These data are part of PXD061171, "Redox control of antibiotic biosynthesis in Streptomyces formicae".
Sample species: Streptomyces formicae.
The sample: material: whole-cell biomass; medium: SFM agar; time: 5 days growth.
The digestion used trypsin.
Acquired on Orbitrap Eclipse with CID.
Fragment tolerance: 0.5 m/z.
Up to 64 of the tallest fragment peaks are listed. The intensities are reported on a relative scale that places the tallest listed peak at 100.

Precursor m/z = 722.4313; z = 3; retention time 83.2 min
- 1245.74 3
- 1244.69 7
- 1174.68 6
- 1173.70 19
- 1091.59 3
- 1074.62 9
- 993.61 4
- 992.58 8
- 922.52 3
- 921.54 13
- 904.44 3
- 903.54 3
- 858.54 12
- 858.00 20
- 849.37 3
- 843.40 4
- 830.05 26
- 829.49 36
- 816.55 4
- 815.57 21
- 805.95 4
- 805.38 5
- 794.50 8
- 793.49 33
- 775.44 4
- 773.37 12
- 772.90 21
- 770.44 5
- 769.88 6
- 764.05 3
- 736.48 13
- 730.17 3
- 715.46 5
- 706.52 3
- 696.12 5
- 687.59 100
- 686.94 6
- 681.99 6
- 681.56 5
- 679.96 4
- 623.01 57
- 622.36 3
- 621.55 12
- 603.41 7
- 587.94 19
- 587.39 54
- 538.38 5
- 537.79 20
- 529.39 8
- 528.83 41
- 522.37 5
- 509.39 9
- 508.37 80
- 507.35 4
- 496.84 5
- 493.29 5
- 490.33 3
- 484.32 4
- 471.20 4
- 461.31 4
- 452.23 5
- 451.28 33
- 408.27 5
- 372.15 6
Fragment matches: 451.28 [y1], 508.37 [y2], 621.55 [y3], 736.48 [y4], 793.49 [y5], 921.54 [y6], 461.31 [y6²⁺], 992.58 [y7], 496.84 [y7²⁺], 1091.59 [y8], 815.57 [b5], 1074.62 [b8], 1173.70 [b9], 587.39 [b9²⁺], 1244.69 [b10], 623.01 [b10²⁺], 686.94 [b11²⁺], 715.46 [b12²⁺], 772.90 [b13²⁺], 829.49 [b14²⁺], 858.00 [b15²⁺], 490.33 [y2-H2O], 775.44 [y5-H2O], 903.54 [y6-H2O], 528.83 [b8-H2O²⁺], 452.23 [y1 iso1], 509.39 [y2 iso1], 622.36 [y3 iso1], 794.50 [y5 iso1], 816.55 [b5 iso1], 922.52 [y6 iso1], 993.61 [y7 iso1], 1174.68 [b9 iso1]
ID: (+304.21)-NIALVSTAVAQGDLGK(+304.21), 0.99
Modifications: a TMTpro tag on the N-terminus and a TMTpro tag on K16
Molecular formula: C83[13C]14H167N21[15N]4O29
Error: +0.4 ppm
Explained intensity: 65%
Bonds covered: 9 of 15
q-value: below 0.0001
From protein: Circadian input-output histidine kinase CikA (KY5_2675, A0A291Q895)
Protein positions: 431-446
Taxon: Streptomyces formicae
Order not fixed by the main ion series: N1-V5, S6-A8